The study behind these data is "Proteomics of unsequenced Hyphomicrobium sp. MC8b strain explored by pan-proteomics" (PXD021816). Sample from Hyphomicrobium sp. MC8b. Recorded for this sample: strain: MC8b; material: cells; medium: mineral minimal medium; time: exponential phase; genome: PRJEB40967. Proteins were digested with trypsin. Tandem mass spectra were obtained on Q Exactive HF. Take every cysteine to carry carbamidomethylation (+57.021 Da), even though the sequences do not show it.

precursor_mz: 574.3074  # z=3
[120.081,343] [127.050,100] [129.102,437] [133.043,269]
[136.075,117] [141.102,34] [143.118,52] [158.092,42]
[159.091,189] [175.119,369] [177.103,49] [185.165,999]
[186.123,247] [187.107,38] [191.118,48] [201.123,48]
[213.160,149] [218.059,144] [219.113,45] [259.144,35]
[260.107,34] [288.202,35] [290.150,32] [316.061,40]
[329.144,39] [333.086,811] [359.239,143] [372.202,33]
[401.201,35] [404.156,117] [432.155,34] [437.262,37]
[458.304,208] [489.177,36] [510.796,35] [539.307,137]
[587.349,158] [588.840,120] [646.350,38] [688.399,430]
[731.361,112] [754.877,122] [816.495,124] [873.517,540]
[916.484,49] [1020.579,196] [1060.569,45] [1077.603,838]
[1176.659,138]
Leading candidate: LVCGDVGFGKTEVAIR (50%); alternatively LVCGDVGFGKTEVALR (50%)
I/L variants: identical fragment masses.
Precursor neutral mass: 1719.900 Da
Matched peaks, assuming the first: y1 175.119, y2 288.202, y3 359.239, y4 458.304, y5 587.349, y6 688.399, y7 816.495, y8 873.517, y8^2+ 437.262, y9 1020.579, y9^2+ 510.796, y10 1077.603, y10^2+ 539.307, y11 1176.659, y11^2+ 588.840, y12^2+ 646.350, y14^2+ 754.877, b2 213.160, y1-17 158.092, y10-17 1060.569, a2 185.165, internal GK 186.123, internal CG 218.059, internal VC 260.107, internal GDVG 329.144, internal CGD 333.086, internal TEVA 401.201, internal VCGD 432.155, immonium F 120.081, immonium C(cam) 133.043